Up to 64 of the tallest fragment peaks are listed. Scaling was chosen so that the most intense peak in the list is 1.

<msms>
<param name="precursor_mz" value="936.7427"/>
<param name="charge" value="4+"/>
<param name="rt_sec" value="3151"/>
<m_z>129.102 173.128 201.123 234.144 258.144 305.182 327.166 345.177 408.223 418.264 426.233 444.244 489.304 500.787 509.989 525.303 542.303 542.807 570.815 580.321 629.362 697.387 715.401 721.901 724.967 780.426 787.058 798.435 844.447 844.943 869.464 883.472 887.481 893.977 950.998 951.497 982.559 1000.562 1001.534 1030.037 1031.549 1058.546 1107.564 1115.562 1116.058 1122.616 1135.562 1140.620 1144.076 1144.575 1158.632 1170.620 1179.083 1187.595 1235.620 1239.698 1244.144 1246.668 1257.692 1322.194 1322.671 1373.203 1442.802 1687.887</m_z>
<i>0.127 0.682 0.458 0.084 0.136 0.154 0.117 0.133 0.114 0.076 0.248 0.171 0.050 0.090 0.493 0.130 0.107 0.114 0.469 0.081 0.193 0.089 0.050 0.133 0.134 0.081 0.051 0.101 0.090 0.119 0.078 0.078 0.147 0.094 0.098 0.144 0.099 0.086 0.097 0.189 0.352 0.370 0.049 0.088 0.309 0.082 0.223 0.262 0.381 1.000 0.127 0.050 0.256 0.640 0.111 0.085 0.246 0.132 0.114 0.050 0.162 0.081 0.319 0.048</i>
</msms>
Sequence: TVGSVVSSVALTGVLSGNGGTNVNMPVSKPTSWAAIASK [confident]
Mods: none
Elemental formula: C162H271N45O54S
Monoisotopic mass: 3742.9564 Da
Source protein: YTH domain-containing family protein 1 (YTHDF1, Q9BYJ9)
Species: Homo sapiens
Neutral mass: 3742.942 Da
Marked peaks:
234.144 → y2
305.182 → y3
418.264 → y4
489.304 → y5
1031.549 → y10
580.321 → y11++
1246.668 → y12
1442.802 → y14
721.901 → y14++
1687.887 → y16
844.447 → y16++
893.977 → y17++
950.998 → y18++
1001.534 → y19++
1030.037 → y20++
1058.546 → y21++
1115.562 → y22++
1144.076 → y23++
1187.595 → y24++
1244.144 → y25++
1322.194 → y27++
201.123 → b2
258.144 → b3
345.177 → b4
444.244 → b5
887.481 → b10
1000.562 → b11
1158.632 → b13
1257.692 → b14
129.102 → y1-H2O
408.223 → y8-H2O++
1135.562 → y23-NH3++
1179.083 → y24-NH3++
1235.620 → y25-NH3++
327.166 → b4-H2O
426.233 → b5-H2O
525.303 → b6-H2O
798.435 → b9-H2O
869.464 → b10-H2O
982.559 → b11-H2O
1140.620 → b13-H2O
1239.698 → b14-H2O
173.128 → a2
844.943 → y16++ M+1
951.497 → y18++ M+1
1144.575 → y23++ M+1

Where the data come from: organism=Homo sapiens. Cleavage enzyme: trypsin. Precursor fragmentation: HCD.